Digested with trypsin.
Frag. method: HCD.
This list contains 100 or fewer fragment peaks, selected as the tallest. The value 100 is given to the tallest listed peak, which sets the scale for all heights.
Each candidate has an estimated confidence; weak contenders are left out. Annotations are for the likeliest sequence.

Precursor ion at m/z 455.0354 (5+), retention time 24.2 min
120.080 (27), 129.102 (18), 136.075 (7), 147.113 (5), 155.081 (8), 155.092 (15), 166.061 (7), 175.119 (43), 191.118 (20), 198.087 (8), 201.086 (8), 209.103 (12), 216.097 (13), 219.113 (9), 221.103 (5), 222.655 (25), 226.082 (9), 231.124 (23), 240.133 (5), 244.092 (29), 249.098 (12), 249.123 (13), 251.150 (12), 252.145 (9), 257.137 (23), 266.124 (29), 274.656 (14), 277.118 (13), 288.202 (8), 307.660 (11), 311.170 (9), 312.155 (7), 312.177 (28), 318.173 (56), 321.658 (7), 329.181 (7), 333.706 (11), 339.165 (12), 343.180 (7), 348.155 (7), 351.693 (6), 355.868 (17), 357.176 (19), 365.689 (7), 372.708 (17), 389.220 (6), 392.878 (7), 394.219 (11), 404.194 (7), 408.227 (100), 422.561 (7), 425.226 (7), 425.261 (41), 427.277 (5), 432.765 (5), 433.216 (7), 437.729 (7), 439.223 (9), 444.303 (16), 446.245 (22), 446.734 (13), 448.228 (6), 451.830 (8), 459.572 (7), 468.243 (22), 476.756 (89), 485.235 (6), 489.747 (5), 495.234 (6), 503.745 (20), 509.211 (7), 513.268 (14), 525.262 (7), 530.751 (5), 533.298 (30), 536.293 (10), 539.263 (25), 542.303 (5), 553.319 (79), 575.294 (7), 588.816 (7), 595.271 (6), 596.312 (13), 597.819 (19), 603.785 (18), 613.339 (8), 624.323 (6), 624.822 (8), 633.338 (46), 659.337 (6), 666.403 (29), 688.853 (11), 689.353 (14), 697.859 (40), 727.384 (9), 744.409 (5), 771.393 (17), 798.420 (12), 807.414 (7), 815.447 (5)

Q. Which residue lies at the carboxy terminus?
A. Arginine (R)

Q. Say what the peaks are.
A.
m/z 175.12: y1 +R
m/z 288.20: y2 +I
m/z 444.30: y3 +R
m/z 222.66: y3^2
m/z 744.41: y6 +NAD
m/z 372.71: y6^2
m/z 815.45: y7 +A
m/z 408.23: y7^2
m/z 476.76: y8^2 +H
m/z 318.17: y8^3
m/z 533.30: y9^2 +L
m/z 355.87: y9^3
m/z 597.82: y10^2 +E
m/z 633.34: y11^2 +A
m/z 422.56: y11^3
m/z 697.86: y12^2 +E
m/z 771.39: y13^2 +F
m/z 266.12: b2 +HQ
m/z 394.22: b3 +K
m/z 659.34: b5 +HQ
m/z 365.69: b6^2 +A
m/z 439.22: b7^2 +F
m/z 503.75: b8^2 +E
m/z 539.26: b9^2 +A
m/z 603.79: b10^2 +E
m/z 427.28: y3-NH3
m/z 542.30: y4-NH3
m/z 613.34: y5-NH3
m/z 727.38: y6-NH3
m/z 798.42: y7-NH3
m/z 468.24: y8-NH3^2
m/z 588.82: y10-H2O^2
m/z 624.82: y11-NH3^2
m/z 688.85: y12-H2O^2
m/z 249.10: b2-NH3
m/z 513.27: b4-H2O
m/z 257.14: b4-H2O^2
m/z 321.66: b5-NH3^2
m/z 357.18: b6-NH3^2
m/z 495.23: b8-NH3^2
m/z 530.75: b9-NH3^2
m/z 595.27: b10-NH3^2
m/z 191.12: internal AF-CO
m/z 201.09: internal EA
m/z 209.10: internal HA
m/z 219.11: internal AF
m/z 249.12: internal FE-CO
m/z 251.15: internal LH
m/z 277.12: internal FE
m/z 348.16: internal AFE
m/z 120.08: imm. F
m/z 689.35: y12-H2O^2 isotope

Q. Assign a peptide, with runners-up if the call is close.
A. HQKHQAFEAELHANADRIR
Chance of being right: 0.99

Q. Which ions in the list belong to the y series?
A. y1, y2, y3, y6, y7, y8, y9, y10, y11, y12 and y13.